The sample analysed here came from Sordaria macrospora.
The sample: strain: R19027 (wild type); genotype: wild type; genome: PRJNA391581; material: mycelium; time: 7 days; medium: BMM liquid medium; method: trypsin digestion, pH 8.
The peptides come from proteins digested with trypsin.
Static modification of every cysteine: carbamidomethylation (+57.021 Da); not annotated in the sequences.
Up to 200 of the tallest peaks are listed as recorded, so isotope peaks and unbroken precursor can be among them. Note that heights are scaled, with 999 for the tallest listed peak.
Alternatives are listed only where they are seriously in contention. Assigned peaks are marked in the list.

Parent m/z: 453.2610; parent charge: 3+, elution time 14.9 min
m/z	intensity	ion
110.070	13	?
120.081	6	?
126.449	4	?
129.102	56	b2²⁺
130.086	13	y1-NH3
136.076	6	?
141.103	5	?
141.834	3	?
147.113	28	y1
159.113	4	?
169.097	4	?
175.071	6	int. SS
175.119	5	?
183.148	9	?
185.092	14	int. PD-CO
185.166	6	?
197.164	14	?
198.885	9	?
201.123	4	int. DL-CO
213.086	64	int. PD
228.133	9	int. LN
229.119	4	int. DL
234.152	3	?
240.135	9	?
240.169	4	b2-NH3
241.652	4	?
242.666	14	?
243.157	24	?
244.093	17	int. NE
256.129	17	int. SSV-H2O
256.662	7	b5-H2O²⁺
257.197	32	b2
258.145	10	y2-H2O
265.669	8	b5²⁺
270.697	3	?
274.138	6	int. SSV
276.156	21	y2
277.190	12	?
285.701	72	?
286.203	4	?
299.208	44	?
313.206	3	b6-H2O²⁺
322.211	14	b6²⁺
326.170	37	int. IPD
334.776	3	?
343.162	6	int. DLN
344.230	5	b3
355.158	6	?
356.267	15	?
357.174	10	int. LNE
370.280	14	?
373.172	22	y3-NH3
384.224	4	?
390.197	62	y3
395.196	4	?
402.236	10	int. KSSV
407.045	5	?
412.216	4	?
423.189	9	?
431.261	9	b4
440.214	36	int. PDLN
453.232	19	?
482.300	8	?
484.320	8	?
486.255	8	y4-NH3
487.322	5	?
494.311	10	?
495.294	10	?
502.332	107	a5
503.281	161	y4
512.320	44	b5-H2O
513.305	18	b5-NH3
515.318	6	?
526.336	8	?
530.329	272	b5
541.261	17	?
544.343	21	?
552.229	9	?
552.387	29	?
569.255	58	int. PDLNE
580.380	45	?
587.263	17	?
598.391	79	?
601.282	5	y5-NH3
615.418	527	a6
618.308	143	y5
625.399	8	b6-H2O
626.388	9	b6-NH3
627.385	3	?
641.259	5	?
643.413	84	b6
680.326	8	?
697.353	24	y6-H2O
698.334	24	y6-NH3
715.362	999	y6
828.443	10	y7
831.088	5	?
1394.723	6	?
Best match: KKSSVIPDLNEK (0.99)
Error: -0.1 ppm; Explained intensity: 82%; Bonds covered: 10 of 11; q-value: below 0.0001; Protein: Biotin carboxylase (SMACR_09567, A0A8S8ZG96); Residues: 1212-1223; Species: Sordaria macrospora; Neutral mass: 1356.761 Da; Order not shown by the fragments: none